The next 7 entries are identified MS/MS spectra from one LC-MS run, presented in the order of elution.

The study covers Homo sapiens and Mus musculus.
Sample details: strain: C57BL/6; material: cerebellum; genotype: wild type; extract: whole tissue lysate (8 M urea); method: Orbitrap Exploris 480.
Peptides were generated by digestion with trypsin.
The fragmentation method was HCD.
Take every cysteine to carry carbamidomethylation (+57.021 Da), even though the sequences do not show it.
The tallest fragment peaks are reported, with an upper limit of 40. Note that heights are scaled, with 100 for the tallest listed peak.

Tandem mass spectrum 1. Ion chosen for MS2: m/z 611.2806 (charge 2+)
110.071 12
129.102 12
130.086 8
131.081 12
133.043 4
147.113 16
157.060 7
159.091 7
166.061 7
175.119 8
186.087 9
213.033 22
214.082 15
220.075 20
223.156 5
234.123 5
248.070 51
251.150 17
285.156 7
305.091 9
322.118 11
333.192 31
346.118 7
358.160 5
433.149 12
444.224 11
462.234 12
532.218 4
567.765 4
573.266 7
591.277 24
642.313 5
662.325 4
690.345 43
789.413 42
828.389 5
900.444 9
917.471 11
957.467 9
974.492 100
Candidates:
  SCGQVVEEWK (confident)
Monoisotopic mass: 1220.5496 Da
Observed mass: 1220.547 Da
Residues whose order the peaks leave open: none
Interpreted peaks:
974.49  y8
248.07  b2
690.35  y5
789.41  y6
333.19  y2
591.28  y4
220.08  a2
147.11  y1
129.10  y1-H2O
462.23  y3
433.15  b4
444.22  y3-H2O
917.47  y7
957.47  y8-NH3
186.09  int(GQ)
900.44  y7-NH3
305.09  b3
130.09  y1-NH3
346.12  int(CGQ)
573.27  y4-H2O
159.09  W immonium
285.16  int(GQV)
358.16  int(VEE)
567.77  y9 2+
133.04  C(cam) immonium
532.22  b5

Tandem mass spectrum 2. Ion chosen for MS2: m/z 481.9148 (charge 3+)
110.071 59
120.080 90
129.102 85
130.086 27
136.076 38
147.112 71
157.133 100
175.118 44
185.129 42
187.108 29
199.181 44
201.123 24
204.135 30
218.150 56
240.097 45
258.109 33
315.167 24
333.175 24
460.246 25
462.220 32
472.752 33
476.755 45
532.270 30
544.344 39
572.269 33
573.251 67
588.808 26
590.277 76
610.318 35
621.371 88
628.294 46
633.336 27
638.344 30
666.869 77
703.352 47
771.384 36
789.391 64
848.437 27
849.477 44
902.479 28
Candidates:
  AIEQADLLQEDAK (confident)
Monoisotopic mass: 1442.7253 Da
Observed mass: 1442.723 Da
Residues whose order the peaks leave open: A1-I2, E3-D6
Interpreted peaks:
157.13  a2
129.10  y1-H2O
590.28  y5
147.11  y1
573.25  y5-NH3
218.15  y2
703.35  y6
628.29  b6
185.13  b2
572.27  y5-H2O
462.22  y4
130.09  y1-NH3
201.12  y2-NH3
333.18  y3
315.17  y3-H2O

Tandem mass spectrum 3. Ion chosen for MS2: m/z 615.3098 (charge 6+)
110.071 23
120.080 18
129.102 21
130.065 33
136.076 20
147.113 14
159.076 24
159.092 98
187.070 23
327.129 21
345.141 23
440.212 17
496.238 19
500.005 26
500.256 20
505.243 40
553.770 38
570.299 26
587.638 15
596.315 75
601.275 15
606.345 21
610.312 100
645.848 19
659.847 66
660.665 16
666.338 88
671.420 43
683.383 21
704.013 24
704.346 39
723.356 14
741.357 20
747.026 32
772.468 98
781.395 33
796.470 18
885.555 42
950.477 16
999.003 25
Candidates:
  SGARVDHQTGPIVWGEPGTNGQHAFYQLIHQGTK (probable)
Monoisotopic mass: 3685.8138 Da
Observed mass: 3685.815 Da
Residues whose order the peaks leave open: S1-H7, Q8-G10, W14-G15, G18-Q27, H30-T33
Interpreted peaks:
610.31  b12 2+
159.09  W immonium
666.34  y18 3+
659.85  b13 2+
505.24  b10 2+
553.77  b11 2+
781.40  b15 2+
570.30  y5
999.00  y18 2+
159.08  int(TG)
110.07  H immonium
129.10  y1-H2O
683.38  y6
136.08  Y immonium
496.24  b10-H2O 2+
120.08  F immonium
796.47  y7
950.48  y17 2+
723.36  b7
147.11  y1
Another precursor seems to contribute: DAGTITGLNVLR [z=2] - b2 187.07, b4 345.14, y6 671.42, y7 772.47, y8 885.56

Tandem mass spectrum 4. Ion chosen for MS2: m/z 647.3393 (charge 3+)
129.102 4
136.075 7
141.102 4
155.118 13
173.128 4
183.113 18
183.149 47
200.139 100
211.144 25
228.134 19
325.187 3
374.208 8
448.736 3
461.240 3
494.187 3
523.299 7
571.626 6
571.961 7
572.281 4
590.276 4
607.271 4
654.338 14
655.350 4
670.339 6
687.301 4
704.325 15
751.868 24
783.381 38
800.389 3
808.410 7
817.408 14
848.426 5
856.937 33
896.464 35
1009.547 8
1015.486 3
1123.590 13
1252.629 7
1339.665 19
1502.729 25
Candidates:
  NLPIYSENIIEMYRGK (probable)
Monoisotopic mass: 1938.9873 Da
Observed mass: 1938.996 Da
Residues whose order the peaks leave open: N1-L2, Y13-K16
Interpreted peaks:
200.14  a2
183.15  int(LP-CO)
783.38  y6
896.46  y7
856.94  y14 2+
211.14  int(LP)
1502.73  y12
751.87  y12 2+
228.13  b2
1339.67  y11
704.33  int(PIYSEN)
654.34  y5
817.41  b7
1123.59  y9
1009.55  y8
374.21  int(PIY)
571.96  y14 3+ 13C
1252.63  y10
136.08  Y immonium
808.41  y13 2+
523.30  y4
571.63  y14 3+
670.34  y11 2+
848.43  y14-NH3 2+
129.10  y1-H2O
448.74  y7 2+
461.24  int(PIYS)
494.19  int(YSEN)
325.19  b3

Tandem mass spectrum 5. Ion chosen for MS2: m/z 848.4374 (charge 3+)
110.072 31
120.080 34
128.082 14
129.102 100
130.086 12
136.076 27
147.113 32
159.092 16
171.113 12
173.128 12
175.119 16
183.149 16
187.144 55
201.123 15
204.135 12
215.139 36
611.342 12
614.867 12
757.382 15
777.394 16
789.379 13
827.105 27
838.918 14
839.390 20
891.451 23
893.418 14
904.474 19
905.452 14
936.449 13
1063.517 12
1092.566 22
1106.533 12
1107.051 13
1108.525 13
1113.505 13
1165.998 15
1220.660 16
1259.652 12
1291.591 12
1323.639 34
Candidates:
  RIQTYLESTKPIIDLYEEM[Oxidation]GK (probable)
Monoisotopic mass: 2542.2989 Da
Observed mass: 2542.290 Da
Residues whose order the peaks leave open: R1-E7, S8-T9, P11-I12, I13-M19
Interpreted peaks:
129.10  y1-H2O
1323.64  y11
147.11  y1
136.08  Y immonium
827.11  precursor-CH4SO 3+
1092.57  b9
904.47  b7
1220.66  b10
1113.51  y9
204.14  y2
1259.65  y11-CH4SO
130.09  y1-NH3

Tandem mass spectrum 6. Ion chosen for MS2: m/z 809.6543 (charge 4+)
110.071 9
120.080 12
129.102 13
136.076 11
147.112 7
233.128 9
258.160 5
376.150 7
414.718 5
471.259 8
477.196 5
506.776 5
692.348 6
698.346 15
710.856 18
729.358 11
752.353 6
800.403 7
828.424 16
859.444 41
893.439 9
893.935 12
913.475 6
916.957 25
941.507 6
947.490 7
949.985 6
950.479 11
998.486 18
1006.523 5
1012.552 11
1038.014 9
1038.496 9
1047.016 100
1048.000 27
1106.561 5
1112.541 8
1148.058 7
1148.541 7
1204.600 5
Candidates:
  WVDTQVVLAMPYDTPVPGYRNNVVNTMR (probable)
Monoisotopic mass: 3234.5954 Da
Observed mass: 3234.588 Da
Residues whose order the peaks leave open: W1-V6, T14-V16, P17-R20, N21-R28
Interpreted peaks:
1047.02  y18 2+
859.44  y15 2+
916.96  y16 2+
710.86  y12 2+
998.49  y17 2+
828.42  b7
698.35  y18 3+
136.08  Y immonium
729.36  b6
1012.55  b9
1038.01  y18-H2O 2+
1038.50  y18-NH3 2+
1112.54  y19 2+
1148.06  y20 2+
947.49  y8
800.40  y14-NH3 2+
376.15  int(PYD)
941.51  b8
477.20  int(PYDT)
1204.60  y21 2+
258.16  a2

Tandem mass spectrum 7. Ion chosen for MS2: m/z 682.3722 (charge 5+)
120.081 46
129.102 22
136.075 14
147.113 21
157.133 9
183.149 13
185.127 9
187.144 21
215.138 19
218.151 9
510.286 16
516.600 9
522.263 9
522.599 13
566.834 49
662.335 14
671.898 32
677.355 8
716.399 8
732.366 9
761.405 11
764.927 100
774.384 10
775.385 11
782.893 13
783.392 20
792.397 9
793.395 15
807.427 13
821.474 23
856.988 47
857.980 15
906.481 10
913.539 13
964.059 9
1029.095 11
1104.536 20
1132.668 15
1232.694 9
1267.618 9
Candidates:
  QTVNRGPGLGSTQGQTIALPAQGLIEFRDALAK (probable)
Monoisotopic mass: 3406.8321 Da
Observed mass: 3406.825 Da
Residues whose order the peaks leave open: Q1-G14, A21-Q22, G23-L31
Interpreted peaks:
764.93  y14 2+
856.99  y16 2+
120.08  F immonium
821.47  y15 2+
129.10  y1-H2O
187.14  int(TI-CO)
147.11  y1
783.39  b16-NH3 2+
215.14  int(TI)
510.29  y14 3+
793.40  b8-NH3
782.89  b16-H2O 2+
913.54  y17 2+
906.48  b9-NH3
792.40  b8-H2O
964.06  y18 2+
732.37  b15-H2O 2+
157.13  int(IA-CO)
1232.69  y11
185.13  int(IA)
218.15  y2
716.40  y13 2+
677.36  b14 2+